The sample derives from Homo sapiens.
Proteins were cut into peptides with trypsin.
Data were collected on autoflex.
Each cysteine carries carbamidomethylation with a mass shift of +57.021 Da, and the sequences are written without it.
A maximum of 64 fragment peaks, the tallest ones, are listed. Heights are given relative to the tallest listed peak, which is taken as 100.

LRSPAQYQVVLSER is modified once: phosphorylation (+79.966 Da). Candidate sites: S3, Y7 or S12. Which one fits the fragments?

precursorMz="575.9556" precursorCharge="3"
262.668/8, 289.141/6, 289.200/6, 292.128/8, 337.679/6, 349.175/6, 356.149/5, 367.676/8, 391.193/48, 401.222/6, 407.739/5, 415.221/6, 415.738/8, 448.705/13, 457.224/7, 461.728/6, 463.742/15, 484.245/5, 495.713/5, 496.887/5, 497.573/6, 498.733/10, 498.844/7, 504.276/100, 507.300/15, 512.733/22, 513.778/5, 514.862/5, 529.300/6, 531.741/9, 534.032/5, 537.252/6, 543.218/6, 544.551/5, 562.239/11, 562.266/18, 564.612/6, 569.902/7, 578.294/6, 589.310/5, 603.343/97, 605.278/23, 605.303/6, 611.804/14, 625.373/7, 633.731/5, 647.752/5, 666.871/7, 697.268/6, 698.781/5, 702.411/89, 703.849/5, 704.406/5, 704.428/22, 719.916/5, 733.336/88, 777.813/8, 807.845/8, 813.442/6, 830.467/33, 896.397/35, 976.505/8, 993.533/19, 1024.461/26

Modification site S3, peptide LRS[Phospho]PAQYQVVLSER. Evidence: b5 at 605.278, b6 at 733.336 and y8 at 993.533. Fits S3. Does not fit Y7. ion(s): y4 at 504.276, y5 at 603.343 and y6 at 702.411 | fits: S3 | does not fit: S12.

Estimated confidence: confident
Assigned peaks:
m/z 292.128: internal QY
m/z 391.193: y3
m/z 415.738: y7++
m/z 448.705: b7++
m/z 463.742: b8-H3PO4++
m/z 504.276: y4
m/z 507.300: b5-H3PO4
m/z 512.733: b8++
m/z 562.266: b9++
m/z 603.343: y5
m/z 605.278: b5
m/z 611.804: b10++
m/z 702.411: y6
m/z 733.336: b6
m/z 813.442: y7-NH3
m/z 830.467: y7
m/z 896.397: b7
m/z 976.505: y8-NH3
m/z 993.533: y8
m/z 1024.461: b8